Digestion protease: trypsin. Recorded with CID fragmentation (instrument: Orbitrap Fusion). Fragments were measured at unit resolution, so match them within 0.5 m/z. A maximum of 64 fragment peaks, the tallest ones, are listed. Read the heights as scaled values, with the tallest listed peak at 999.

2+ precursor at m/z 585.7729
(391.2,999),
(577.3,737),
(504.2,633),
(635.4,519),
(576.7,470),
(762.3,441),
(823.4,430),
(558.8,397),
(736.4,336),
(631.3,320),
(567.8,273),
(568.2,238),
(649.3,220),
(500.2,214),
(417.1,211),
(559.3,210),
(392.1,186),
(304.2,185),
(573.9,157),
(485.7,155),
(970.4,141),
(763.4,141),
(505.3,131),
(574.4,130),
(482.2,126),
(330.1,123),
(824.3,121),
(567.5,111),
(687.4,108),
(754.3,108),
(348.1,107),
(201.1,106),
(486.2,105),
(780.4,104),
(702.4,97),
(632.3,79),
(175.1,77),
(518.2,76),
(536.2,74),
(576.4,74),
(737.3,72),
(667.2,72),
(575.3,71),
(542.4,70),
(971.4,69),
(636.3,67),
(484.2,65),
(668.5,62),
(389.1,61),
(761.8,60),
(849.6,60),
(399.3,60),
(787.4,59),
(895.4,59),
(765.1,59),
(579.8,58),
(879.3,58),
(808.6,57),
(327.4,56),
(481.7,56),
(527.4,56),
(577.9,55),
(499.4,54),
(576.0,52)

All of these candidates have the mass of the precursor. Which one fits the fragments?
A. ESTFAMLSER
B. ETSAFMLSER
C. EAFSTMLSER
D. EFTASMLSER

C, i.e. EAFSTMLSER. b and y ions that find a matching peak: 8 for A, 10 for B, 14 for C and 8 for D.

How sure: confident
Annotated peaks: y3 391.2, parent-H2O^2+ 577.3, y4 504.2, y5 635.4, b7-H2O 762.3, y7 823.4, y6 736.4, b6-H2O 649.3, b4-H2O 417.1, y3 13C 392.1, y2 304.2, y8^2+ 485.7, y8 970.4, b7-H2O 13C 763.4, y4 13C 505.3, b3-H2O 330.1, y7 13C 824.3, b3 348.1, b2 201.1, b7 780.4, y1 175.1, b5-H2O 518.2, b5 536.2, y6 13C 737.3, b6 667.2, y8 13C 971.4, y5 13C 636.3